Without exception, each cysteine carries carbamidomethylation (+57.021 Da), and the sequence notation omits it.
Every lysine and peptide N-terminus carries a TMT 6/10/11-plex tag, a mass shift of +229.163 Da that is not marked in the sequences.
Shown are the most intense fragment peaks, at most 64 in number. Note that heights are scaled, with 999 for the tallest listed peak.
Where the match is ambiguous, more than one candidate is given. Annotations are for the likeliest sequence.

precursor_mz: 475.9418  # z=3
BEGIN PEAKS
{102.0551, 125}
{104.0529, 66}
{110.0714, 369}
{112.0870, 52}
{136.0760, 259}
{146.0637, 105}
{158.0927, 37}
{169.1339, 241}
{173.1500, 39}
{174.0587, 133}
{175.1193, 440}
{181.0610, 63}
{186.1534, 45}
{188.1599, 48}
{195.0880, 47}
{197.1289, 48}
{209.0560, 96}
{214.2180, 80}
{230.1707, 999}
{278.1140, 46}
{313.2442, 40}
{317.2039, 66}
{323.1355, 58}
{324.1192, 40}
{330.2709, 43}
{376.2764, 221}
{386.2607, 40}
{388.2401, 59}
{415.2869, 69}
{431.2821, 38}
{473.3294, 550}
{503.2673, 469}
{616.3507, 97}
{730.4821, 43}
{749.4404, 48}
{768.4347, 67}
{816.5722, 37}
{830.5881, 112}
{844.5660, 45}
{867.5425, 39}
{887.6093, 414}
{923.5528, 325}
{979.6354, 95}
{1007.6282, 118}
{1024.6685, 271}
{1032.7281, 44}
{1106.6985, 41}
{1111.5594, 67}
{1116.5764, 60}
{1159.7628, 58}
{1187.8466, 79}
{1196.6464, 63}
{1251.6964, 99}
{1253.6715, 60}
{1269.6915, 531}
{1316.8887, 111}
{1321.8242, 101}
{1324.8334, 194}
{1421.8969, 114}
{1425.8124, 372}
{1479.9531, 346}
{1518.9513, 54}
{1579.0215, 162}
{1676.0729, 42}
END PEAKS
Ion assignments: 175.1193 = y1+ | 923.5528 = y5+ | 317.2039 = b1+ | 388.2401 = b2+ | 503.2673 = b3+ | 616.3507 = b4+ | 1251.6964 = b7+ | 158.0927 = y1-NH3+ | 1425.8124 = prec+ | 112.0870 = imm. R-NH3 | 136.0760 = imm. Y | 230.1707 = intact tag
Rank 1: SADLYKDR - very likely, 95%
Monoisotopic mass: 1424.8029 Da | Share of listed intensity explained: 35% | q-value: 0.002 | Organism: Homo sapiens | Residues whose order the peaks leave open: Y5-D7

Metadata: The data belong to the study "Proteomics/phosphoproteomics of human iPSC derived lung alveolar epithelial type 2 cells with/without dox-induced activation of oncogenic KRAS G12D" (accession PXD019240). The sample material stems from Homo sapiens. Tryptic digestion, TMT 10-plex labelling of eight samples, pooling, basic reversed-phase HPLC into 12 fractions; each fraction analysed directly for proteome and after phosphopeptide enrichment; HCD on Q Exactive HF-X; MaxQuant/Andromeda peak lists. The sample: strain: iPSC line with NKX2-1 GFP and SFTPC tdTomato reporters; material: iPSC-derived alveolar epithelial type 2 cells; genotype: doxycycline-inducible KRAS G12D in AAVS1; extract: whole proteome; tmt mix: doxycycline vs vehicle. The protein sample was treated with trypsin for digestion. Note that the instrument was Q Exactive HF-X. Multiply charged fragments may be listed at their singly charged m/z, since the data were charge-deconvoluted.